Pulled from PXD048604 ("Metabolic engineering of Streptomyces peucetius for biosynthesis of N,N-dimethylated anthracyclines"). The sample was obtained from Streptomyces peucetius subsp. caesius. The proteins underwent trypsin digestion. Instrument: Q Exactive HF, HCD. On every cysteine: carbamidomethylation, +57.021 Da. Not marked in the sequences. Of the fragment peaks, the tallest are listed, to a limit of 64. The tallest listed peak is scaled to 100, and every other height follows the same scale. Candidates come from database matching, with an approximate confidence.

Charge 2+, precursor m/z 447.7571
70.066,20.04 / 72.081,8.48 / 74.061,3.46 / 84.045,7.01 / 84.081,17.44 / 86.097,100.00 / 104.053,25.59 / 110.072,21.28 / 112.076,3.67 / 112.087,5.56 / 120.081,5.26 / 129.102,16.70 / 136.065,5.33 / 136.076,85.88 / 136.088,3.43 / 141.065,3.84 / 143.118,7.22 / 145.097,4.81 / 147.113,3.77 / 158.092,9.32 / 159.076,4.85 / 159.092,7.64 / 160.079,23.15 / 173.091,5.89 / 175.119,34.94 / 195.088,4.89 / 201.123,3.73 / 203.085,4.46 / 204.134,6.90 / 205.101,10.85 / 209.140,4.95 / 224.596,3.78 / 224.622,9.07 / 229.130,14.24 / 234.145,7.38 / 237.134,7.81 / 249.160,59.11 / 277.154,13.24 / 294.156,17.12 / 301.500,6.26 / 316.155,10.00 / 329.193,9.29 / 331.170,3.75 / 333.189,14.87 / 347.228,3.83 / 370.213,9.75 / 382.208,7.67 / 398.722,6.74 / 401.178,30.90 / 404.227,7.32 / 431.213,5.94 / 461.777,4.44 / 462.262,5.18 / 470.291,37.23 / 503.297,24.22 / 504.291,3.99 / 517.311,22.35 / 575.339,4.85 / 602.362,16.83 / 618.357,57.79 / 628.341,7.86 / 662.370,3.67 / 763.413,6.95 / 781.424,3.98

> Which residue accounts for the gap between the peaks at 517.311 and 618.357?
Subtraction gives 101.046, which matches the residue mass of threonine (T) (101.048).

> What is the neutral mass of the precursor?
Mass (neutral) 893.500 Da, computed as (m/z − 1.00728) × 2.

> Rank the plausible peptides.
LYTALGTR
Match confidence: 98%
Other contenders: none close

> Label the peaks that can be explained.
74.061 → immonium T
86.097 → immonium L/I
112.087 → immonium R-NH3
136.076 → immonium Y
141.065 → internal GT-H2O
145.097 → internal TA-CO
158.092 → y1-NH3
159.076 → internal GT
173.091 → internal TA
175.119 → y1
249.160 → a2
277.154 → b2
333.189 → y3
382.208 → y7-H2O++
517.311 → y5
618.357 → y6
763.413 → y7-H2O
781.424 → y7

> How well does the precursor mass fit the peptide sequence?
The theoretical value, m/z 447.7558, yields a relative error of +2.9 ppm.

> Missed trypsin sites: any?
Missed cleavages: none.